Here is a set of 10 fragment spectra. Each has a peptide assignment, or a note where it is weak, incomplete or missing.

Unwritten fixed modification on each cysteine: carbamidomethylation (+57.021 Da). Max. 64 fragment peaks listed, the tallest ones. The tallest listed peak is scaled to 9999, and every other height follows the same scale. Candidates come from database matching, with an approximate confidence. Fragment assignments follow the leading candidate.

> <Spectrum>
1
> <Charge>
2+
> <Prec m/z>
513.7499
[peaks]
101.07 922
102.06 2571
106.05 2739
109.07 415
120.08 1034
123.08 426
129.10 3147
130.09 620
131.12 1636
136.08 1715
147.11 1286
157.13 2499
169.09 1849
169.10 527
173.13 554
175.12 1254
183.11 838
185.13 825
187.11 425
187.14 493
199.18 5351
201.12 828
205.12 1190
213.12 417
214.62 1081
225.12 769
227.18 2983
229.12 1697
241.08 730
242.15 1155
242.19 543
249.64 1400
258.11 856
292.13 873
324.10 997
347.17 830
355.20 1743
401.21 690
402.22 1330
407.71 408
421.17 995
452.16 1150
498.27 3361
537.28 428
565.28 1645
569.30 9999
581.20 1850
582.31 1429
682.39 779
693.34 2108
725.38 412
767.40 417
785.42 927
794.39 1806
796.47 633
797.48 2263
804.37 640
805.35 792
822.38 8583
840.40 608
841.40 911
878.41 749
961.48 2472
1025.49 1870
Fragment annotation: 106.05 = y1 +S, 205.12 = y2 +V, 242.19 = b2 +KI, 402.22 = b3 +C, 565.28 = b4 +Y, 693.34 = b5 +Q, 347.17 = b5 2+, 822.38 = b6 +E, 187.11 = y2-H2O, 804.37 = b6-H2O, 805.35 = b6-NH3, 537.28 = a4, 794.39 = a6, 421.17 = internal-YQE, 452.16 = internal-CYQ, 581.20 = internal-CYQE, 101.07 = immonium Q, 102.06 = immonium E, 136.08 = immonium Y
Plausible peptides:
1. KICYQEVS [99%]
Modified residues: only the fixed ones
Elemental formula: C44H71N11O15S
Intensity explained: 33%
Neutral mass: 1025.485 Da

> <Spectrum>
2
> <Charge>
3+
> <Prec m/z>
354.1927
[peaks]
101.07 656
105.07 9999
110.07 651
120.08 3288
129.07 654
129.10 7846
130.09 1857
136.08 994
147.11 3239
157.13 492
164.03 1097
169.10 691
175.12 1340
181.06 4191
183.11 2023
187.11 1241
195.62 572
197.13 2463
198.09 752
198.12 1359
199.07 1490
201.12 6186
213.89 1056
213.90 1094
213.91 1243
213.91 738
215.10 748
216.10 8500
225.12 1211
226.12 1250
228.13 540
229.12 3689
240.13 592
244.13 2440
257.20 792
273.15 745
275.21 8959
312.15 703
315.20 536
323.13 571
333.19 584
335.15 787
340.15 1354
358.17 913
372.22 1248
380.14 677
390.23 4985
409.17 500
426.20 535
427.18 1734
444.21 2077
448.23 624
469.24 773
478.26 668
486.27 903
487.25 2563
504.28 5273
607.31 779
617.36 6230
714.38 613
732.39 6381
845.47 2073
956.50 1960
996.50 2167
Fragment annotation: 147.11 = y1 +K, 275.21 = y2 +K, 390.23 = y3 +N[+0.9840], 195.62 = y3 2+, 504.28 = y4 +N, 617.36 = y5 +I, 732.39 = y6 +D, 845.47 = y7 +L, 216.10 = b2 +SQ, 444.21 = b4 +LD, 129.10 = y1-H2O, 130.09 = y1-NH3, 257.20 = y2-H2O, 372.22 = y3-H2O, 187.11 = y3-NH3 2+, 486.27 = y4-H2O, 487.25 = y4-NH3, 244.13 = y4-NH3 2+, 714.38 = y6-H2O, 956.50 = y8-NH3, 478.26 = y8-H2O 2+, 198.09 = b2-H2O, 199.07 = b2-NH3, 312.15 = b3-NH3, 426.20 = b4-H2O, 427.18 = b4-NH3, 201.12 = internal-LD-CO, 228.13 = internal-IN, 229.12 = internal-LD, 358.17 = internal-NN[+0.9840]K, 101.07 = immonium Q
Plausible peptides:
1. SQLDINN[+0.9840]KK [98%]
Modified residues: deamidation on N7
Elemental formula: C44H77N13O17
Intensity explained: 65%
Neutral mass: 1059.556 Da

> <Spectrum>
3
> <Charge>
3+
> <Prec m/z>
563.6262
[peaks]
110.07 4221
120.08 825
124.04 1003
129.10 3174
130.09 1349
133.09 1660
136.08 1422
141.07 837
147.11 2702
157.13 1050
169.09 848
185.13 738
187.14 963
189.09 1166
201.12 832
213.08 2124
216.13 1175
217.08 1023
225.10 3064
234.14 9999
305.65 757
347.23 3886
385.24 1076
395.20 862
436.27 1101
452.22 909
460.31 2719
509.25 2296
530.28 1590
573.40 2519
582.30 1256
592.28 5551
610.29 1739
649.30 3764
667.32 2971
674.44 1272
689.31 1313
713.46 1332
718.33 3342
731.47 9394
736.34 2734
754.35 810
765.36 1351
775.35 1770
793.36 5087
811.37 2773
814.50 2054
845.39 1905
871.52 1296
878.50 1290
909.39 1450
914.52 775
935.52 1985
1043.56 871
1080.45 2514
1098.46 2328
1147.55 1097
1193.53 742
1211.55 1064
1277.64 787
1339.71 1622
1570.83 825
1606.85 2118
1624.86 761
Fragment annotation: 147.11 = y1 +K, 234.14 = y2 +S, 347.23 = y3 +I, 460.31 = y4 +L, 573.40 = y5 +L, 674.44 = y6 +T, 731.47 = y7 +G, 878.50 = y8 +M[+15.9949], 935.52 = y9 +G, 225.10 = b2 +HS, 395.20 = b4 +LG, 452.22 = b5 +G, 509.25 = b6 +G, 610.29 = b7 +T, 305.65 = b7 2+, 667.32 = b8 +G, 754.35 = b9 +S, 811.37 = b10 +G, 129.10 = y1-H2O, 130.09 = y1-NH3, 216.13 = y2-H2O, 713.46 = y7-H2O, 814.50 = y8-CH4SO, 871.52 = y9-CH4SO, 582.30 = y12-NH3 2+, 1277.64 = y14-NH3, 592.28 = b7-H2O, 649.30 = b8-H2O, 736.34 = b9-H2O, 793.36 = b10-H2O, 1098.46 = b13-H2O, 1211.55 = b14-H2O, 201.12 = internal-SL, 385.24 = internal-GTLL, 110.07 = immonium H
Plausible peptides:
1. HSLGGGTGSGM[+15.9949]GTLLISK [50%]
2. HSLGGGTGSGM[+15.9949]GTLLLSK [50%]
Neutral mass: 1687.857 Da

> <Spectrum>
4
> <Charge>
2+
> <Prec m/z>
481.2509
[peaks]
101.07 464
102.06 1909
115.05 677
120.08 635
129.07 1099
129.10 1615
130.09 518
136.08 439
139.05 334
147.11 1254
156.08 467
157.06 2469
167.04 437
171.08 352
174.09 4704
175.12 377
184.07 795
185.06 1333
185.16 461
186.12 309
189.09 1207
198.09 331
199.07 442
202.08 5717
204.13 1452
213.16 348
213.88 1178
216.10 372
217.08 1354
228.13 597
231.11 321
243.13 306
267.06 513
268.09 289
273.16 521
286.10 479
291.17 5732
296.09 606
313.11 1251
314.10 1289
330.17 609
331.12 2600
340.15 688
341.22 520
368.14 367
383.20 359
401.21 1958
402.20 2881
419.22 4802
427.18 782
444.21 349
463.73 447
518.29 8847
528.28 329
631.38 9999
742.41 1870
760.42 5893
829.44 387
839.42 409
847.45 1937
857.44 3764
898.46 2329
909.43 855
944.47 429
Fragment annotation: 147.11 = y1 +K, 204.13 = y2 +G, 291.17 = y3 +S, 419.22 = y4 +Q, 518.29 = y5 +V, 631.38 = y6 +L, 760.42 = y7 +E, 847.45 = y8 +S, 202.08 = b2 +NS, 331.12 = b3 +E, 444.21 = b4 +L, 129.10 = y1-H2O, 130.09 = y1-NH3, 186.12 = y2-H2O, 273.16 = y3-H2O, 401.21 = y4-H2O, 402.20 = y4-NH3, 742.41 = y7-H2O, 829.44 = y8-H2O, 184.07 = b2-H2O, 185.06 = b2-NH3, 313.11 = b3-H2O, 314.10 = b3-NH3, 427.18 = b4-NH3, 174.09 = a2, 185.16 = internal-LV-CO, 189.09 = internal-SE-CO, 198.09 = internal-QS-H2O, 199.07 = internal-SE-H2O, 213.16 = internal-LV, 216.10 = internal-QS, 217.08 = internal-SE, 228.13 = internal-VQ, 243.13 = internal-EL, 330.17 = internal-SEL, 341.22 = internal-LVQ, 101.07 = immonium Q, 102.06 = immonium E
Plausible peptides:
1. NSELVQSGK [99%]
Modified residues: none
Elemental formula: C39H68N12O16
Intensity explained: 79%
Neutral mass: 960.487 Da

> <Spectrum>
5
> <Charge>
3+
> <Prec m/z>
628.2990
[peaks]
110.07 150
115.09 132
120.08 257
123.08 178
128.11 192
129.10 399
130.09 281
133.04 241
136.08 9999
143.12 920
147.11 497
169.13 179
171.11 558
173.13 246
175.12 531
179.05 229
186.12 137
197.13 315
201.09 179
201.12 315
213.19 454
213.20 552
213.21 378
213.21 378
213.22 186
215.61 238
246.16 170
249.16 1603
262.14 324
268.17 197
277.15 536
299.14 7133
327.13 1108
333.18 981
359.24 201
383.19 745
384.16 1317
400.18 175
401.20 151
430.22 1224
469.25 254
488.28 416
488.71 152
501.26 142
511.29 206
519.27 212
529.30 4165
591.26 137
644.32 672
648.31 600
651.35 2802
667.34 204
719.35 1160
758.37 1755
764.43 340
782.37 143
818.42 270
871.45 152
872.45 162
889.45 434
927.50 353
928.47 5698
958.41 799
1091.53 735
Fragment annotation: 175.12 = y1 +R, 246.16 = y2 +A, 519.27 = y4 +AW[+15.9949], 648.31 = y5 +E, 719.35 = y6 +A, 818.42 = y7 +V, 889.45 = y8 +A, 171.11 = b2 +AV, 591.26 = b5 +CM[+15.9949]L, 430.22 = y3-H2O, 501.26 = y4-H2O, 143.12 = a2, 133.04 = immonium C(cam)
Plausible peptides:
1. AVCM[+15.9949]LSNTTAVAEAW[+15.9949]AR [40%]
Neutral mass: 1881.875 Da

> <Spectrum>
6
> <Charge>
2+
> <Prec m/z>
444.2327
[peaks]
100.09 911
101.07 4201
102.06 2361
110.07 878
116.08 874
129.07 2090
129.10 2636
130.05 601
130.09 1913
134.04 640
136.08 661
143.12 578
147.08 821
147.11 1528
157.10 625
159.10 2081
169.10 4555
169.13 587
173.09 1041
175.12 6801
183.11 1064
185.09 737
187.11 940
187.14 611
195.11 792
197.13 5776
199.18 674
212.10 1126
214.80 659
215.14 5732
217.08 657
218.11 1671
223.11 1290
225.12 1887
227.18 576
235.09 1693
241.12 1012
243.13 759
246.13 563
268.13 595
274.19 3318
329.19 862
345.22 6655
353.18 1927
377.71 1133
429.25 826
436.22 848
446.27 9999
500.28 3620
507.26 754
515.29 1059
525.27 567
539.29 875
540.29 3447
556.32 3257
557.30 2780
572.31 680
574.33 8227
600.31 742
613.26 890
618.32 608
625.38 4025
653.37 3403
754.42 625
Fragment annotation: 134.04 = y1 +D, 235.09 = y2 +T, 173.09 = b2 +TA, 329.19 = b3 +R, 540.29 = b5 +PN, 653.37 = b6 +I, 754.42 = b7 +T, 377.71 = b7 2+, 217.08 = y2-H2O, 625.38 = a6
Plausible peptides:
1. TARPNITD [55%]
Neutral mass: 886.451 Da

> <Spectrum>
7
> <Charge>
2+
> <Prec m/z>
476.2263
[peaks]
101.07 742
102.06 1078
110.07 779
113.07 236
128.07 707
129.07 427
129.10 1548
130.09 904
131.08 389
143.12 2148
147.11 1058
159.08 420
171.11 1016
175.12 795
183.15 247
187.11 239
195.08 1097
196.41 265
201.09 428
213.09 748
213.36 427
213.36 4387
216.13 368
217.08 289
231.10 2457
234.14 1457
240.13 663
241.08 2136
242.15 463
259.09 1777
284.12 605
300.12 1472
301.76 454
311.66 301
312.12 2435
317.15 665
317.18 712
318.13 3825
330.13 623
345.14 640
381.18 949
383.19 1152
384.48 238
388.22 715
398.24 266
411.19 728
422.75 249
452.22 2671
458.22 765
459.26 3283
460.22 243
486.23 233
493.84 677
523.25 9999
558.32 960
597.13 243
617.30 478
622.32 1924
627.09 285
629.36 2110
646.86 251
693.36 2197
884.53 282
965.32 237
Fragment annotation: 147.11 = y1 +K, 234.14 = y2 +S, 381.18 = y3 +M[+15.9949], 452.22 = y4 +A, 523.25 = y5 +A, 622.32 = y6 +V, 311.66 = y6 2+, 693.36 = y7 +A, 259.09 = b2 +EE, 330.13 = b3 +A, 129.10 = y1-H2O, 130.09 = y1-NH3, 216.13 = y2-H2O, 317.18 = y3-CH4SO, 388.22 = y4-CH4SO, 459.26 = y5-CH4SO, 558.32 = y6-CH4SO, 629.36 = y7-CH4SO, 241.08 = b2-H2O, 312.12 = b3-H2O, 411.19 = b4-H2O, 102.06 = a1, 231.10 = a2, 143.12 = internal-AV-CO, 171.11 = internal-AV, 201.09 = internal-EA, 242.15 = internal-AVA
Plausible peptides:
1. EEAVAAM[+15.9949]SK [99%]
Modified residues: oxidation on M7
Elemental formula: C38H66N10O16S
Intensity explained: 64%
Neutral mass: 950.438 Da

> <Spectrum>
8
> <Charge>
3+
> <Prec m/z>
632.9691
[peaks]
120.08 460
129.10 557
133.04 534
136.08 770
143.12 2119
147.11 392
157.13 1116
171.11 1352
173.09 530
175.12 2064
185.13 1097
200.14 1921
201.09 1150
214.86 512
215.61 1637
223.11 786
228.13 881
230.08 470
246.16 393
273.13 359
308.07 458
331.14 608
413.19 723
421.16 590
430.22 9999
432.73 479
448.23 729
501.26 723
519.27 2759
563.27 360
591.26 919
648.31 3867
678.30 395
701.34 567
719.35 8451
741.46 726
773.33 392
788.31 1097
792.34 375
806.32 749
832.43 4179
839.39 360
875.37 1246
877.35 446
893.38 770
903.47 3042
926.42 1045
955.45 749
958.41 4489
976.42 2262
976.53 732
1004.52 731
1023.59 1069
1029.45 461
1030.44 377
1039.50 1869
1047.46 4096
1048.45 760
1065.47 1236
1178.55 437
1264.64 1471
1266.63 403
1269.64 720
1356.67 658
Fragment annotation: 175.12 = y1 +R, 246.16 = y2 +A, 448.23 = y3 +W[+15.9949], 519.27 = y4 +A, 648.31 = y5 +E, 719.35 = y6 +A, 832.43 = y7 +I, 903.47 = y8 +A, 1004.52 = y9 +T, 171.11 = b2 +AV, 331.14 = b3 +C, 591.26 = b5 +M[+15.9949]L, 678.30 = b6 +S, 792.34 = b7 +N, 893.38 = b8 +T, 1065.47 = b10 +TA, 1178.55 = b11 +I, 430.22 = y3-H2O, 501.26 = y4-H2O, 701.34 = y6-H2O, 875.37 = b8-H2O, 976.42 = b9-H2O, 1047.46 = b10-H2O, 1048.45 = b10-NH3, 143.12 = a2, 563.27 = a5, 157.13 = internal-AI-CO, 173.09 = internal-TA, 185.13 = internal-AI, 201.09 = internal-AE, 308.07 = internal-CM[+15.9949], 421.16 = internal-CM[+15.9949]L, 133.04 = immonium C(cam)
Plausible peptides:
1. AVCM[+15.9949]LSNTTAIAEAW[+15.9949]AR [90%]
Modified residues: oxidation on M4 and oxidation on W15
Elemental formula: C79H129N23O27S2
Intensity explained: 68%
Neutral mass: 1895.885 Da

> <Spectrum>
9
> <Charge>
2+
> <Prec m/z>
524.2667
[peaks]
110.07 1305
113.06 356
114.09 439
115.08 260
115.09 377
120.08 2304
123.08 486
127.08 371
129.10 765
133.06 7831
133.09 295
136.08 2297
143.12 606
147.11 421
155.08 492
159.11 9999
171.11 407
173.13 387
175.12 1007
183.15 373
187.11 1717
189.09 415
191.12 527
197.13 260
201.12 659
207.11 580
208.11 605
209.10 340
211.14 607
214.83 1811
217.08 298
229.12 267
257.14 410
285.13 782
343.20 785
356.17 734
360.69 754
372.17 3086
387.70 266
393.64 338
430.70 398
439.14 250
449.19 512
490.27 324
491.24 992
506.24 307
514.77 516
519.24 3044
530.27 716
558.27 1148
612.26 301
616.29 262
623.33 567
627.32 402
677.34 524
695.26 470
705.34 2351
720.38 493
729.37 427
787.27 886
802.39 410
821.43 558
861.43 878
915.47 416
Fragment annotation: 133.06 = y1 +N, 343.20 = y3 +PI, 490.27 = y4 +F, 627.32 = y5 +H, 861.43 = y7 +YA, 187.11 = b2 +SV, 558.27 = b5 +YAH, 705.34 = b6 +F, 802.39 = b7 +P, 915.47 = b8 +I, 229.12 = y2-NH3, 159.11 = a2, 530.27 = a5, 677.34 = a6, 183.15 = internal-PI-CO, 209.10 = internal-AH, 211.14 = internal-PI, 257.14 = internal-HF-CO, 285.13 = internal-HF, 356.17 = internal-AHF, 372.17 = internal-YAH, 519.24 = internal-YAHF, 110.07 = immonium H, 120.08 = immonium F, 136.08 = immonium Y
Plausible peptides:
1. SVYAHFPIN [99%]
Modified residues: none
Elemental formula: C50H70N12O13
Intensity explained: 68%
Neutral mass: 1046.519 Da

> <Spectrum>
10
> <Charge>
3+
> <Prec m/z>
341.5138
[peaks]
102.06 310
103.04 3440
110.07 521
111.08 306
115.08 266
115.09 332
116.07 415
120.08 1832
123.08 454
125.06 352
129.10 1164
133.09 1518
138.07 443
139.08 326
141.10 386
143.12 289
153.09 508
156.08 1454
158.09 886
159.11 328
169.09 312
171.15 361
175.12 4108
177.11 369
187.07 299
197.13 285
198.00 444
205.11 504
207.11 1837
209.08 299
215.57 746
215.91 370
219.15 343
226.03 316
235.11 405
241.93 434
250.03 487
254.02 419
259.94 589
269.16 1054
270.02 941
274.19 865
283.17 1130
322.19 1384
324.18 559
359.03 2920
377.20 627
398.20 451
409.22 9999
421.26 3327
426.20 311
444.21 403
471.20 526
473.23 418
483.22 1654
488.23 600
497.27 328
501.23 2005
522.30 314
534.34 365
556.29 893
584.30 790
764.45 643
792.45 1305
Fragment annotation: 175.12 = y1 +R, 322.19 = y2 +F, 409.22 = y3 +S, 205.11 = y3 2+, 522.30 = y4 +I, 444.21 = b4, 501.23 = b5 +G, 158.09 = y1-NH3, 426.20 = b4-H2O, 483.22 = b5-H2O, 473.23 = a5, 102.06 = immonium E, 120.08 = immonium F
Plausible peptides:
1. KADEGISFR [99%]
Modified residues: none
Elemental formula: C44H71N13O15
Intensity explained: 39%
Neutral mass: 1021.520 Da

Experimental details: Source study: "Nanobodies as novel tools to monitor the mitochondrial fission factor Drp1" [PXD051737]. Sampled organism(s): Homo sapiens. Enzyme: trypsin. MS instrument: Q Exactive HF. Fragment peaks have been charge-reduced to 1+ wherever their charge could be determined.